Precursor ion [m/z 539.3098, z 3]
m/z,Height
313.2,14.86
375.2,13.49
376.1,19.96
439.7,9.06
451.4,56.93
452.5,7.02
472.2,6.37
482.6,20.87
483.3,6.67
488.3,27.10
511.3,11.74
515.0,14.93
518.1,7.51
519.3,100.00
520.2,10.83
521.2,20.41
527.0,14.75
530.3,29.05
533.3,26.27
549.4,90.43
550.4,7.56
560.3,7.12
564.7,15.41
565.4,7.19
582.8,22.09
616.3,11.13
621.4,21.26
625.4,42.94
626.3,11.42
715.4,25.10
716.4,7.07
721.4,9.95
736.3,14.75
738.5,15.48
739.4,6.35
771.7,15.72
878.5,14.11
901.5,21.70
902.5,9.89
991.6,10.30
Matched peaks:
m/z 375.2: y3 +AER
m/z 488.3: y4 +L
m/z 625.4: y5 +H
m/z 313.2: y5 2+
m/z 738.5: y6 +I
m/z 901.5: y7 +Y
m/z 451.4: y7 2+
m/z 549.4: y9 2+ +PV
m/z 519.3: b2 +[+304.2071]-VD
m/z 616.3: b3 +P
m/z 715.4: b4 +V
m/z 878.5: b5 +Y
m/z 439.7: b5 2+
m/z 991.6: b6 +I
m/z 564.7: b7 2+ +H
m/z 621.4: b8 2+ +L
m/z 721.4: b10 2+ or y6-NH3
m/z 533.3: prec-H2O 3+
m/z 520.2: b2 13C
m/z 626.3: y5 13C
m/z 716.4: b4 13C
m/z 739.4: y6 13C
m/z 902.5: y7 13C
Interpretation: [+304.2071]-VDPVYIHLAER (confidence 0.99)
Calculated mass: 1614.9054 Da; Mass error: +1.3 ppm; Explained intensity: 71%; Bonds covered: 7 of 10; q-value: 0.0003; Observed mass: 1614.908 Da; Residues whose order the peaks leave open: V1-D2, A9-R11

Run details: The analysed material came from Homo sapiens. Enzyme used for proteolysis: trypsin. The measurements used Orbitrap Fusion Lumos as the mass spectrometer and CID for fragmentation. Fragment tolerance: 0.5 m/z.